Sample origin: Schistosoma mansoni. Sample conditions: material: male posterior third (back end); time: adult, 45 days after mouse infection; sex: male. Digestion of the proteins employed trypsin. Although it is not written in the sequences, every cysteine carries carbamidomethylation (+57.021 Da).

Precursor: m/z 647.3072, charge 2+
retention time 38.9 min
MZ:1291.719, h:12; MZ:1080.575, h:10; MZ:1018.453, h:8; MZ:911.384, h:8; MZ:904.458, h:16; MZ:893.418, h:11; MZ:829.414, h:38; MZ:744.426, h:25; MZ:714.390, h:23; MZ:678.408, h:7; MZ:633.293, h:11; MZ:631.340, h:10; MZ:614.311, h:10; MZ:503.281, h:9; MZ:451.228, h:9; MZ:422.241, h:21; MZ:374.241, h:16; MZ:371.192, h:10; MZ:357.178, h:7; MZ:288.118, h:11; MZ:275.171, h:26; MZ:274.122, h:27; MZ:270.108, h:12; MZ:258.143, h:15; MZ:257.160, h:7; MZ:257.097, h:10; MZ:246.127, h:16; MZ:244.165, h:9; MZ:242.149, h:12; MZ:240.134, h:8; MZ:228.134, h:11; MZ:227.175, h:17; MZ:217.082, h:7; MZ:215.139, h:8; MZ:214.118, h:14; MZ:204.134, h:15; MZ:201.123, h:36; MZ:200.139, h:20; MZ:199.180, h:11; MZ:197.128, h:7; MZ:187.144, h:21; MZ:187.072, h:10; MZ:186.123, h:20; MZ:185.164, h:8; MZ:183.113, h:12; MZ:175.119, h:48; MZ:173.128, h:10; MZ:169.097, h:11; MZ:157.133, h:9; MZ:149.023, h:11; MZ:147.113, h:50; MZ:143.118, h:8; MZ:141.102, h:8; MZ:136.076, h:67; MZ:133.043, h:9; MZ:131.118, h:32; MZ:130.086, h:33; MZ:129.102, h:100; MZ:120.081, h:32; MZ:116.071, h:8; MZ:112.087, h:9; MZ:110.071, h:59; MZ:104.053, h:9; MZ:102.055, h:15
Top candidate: ADTIDSQQLM(ox)R
Conf.: high, 90%
Modified residues: oxidation on M10
Monoisotopic mass: 1292.6031 Da
Mass error: -2.5 ppm
Share of listed intensity explained: 15%
Cleavages seen: 4 of 10
Observed mass: 1292.600 Da
Order taken from the database: A1-D2, D5-M10
Explained peaks:
y1 175.119
y7-CH4SO 829.414
y6-CH4SO 714.390
b3-H2O 270.108
b3 288.118
y7 893.418
b2 187.072
immonium R-NH3 112.087
immonium M 104.053